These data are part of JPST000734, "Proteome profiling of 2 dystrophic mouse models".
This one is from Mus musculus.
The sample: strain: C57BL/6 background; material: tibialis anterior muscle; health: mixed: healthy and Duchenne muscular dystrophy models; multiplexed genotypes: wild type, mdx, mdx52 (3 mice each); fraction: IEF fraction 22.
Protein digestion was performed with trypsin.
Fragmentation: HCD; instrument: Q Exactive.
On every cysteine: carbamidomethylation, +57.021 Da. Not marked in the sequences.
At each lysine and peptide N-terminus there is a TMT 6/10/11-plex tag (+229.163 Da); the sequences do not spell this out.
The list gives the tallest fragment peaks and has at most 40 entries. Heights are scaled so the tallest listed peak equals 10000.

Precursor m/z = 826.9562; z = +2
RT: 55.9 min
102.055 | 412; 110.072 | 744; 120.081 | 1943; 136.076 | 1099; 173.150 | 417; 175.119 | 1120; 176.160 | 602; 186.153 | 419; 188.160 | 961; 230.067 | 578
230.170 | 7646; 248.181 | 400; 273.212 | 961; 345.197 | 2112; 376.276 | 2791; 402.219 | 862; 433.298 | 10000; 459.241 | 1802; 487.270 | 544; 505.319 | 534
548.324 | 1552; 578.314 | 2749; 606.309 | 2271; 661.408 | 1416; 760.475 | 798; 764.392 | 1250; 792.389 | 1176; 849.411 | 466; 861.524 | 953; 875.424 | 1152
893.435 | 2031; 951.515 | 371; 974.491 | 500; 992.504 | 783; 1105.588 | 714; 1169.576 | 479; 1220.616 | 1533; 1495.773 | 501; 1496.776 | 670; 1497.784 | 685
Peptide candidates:
#1 DGGFWTVIDGK | 0.99
Elemental formula: C71[13C]8H119N15[15N]2O21; Theoretical neutral mass: 1651.8976 Da; Explained intensity: 79%; Bond coverage: 10 of 10; Measured neutral mass: 1651.898 Da; Order not fixed by the main ion series: none
Fragment ions: 433.298 [y2], 230.170 [cleaved tag], 376.276 [y1], 578.314 [a4], 606.309 [b4], 345.197 [b1], 893.435 [b6], 120.081 [immonium F], 459.241 [b3], 548.324 [y3], 1220.616 [b9], 661.408 [y4], 764.392 [a5], 792.389 [b5], 875.424 [b6-H2O], 861.524 [y6], 402.219 [b2], 760.475 [y5], 992.504 [b7], 1105.588 [b8], 974.491 [b7-H2O]